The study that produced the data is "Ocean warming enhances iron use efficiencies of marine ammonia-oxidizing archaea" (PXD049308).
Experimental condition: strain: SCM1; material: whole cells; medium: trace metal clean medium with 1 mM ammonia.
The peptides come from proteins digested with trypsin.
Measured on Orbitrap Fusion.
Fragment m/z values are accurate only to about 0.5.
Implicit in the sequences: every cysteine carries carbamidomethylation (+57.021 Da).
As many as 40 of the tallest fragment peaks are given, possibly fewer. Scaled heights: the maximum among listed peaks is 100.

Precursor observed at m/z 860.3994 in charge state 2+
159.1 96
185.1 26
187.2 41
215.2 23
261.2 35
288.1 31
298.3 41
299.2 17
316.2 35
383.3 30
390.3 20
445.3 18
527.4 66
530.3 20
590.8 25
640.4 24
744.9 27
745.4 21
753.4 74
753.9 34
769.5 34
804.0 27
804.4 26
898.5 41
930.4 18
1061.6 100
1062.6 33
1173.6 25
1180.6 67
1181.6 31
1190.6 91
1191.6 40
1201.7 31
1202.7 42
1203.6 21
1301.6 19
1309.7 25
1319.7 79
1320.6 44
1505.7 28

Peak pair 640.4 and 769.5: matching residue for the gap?
Measured gap 129.1 versus residue mass 129.0: a match to glutamate (E).

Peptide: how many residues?
Residues: 13.

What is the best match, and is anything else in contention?
1) LTWEEYEELHENK (confidence 99%)

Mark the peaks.
159.1 imm. W, 187.2 a2, 215.2 b2, 261.2 y2, 383.3 b3-H2O, 390.3 y3, 527.4 y4, 530.3 b4, 640.4 y5, 753.4 y11²⁺, 769.5 y6, 804.0 y12²⁺, 804.4 b6-H2O, 898.5 y7, 1061.6 y8, 1062.6 y8 isotope, 1173.6 y9-NH3, 1190.6 y9, 1191.6 y9 isotope, 1301.6 y10-H2O, 1319.7 y10, 1320.6 y10 isotope, 1505.7 y11

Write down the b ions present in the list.
b2 and b4.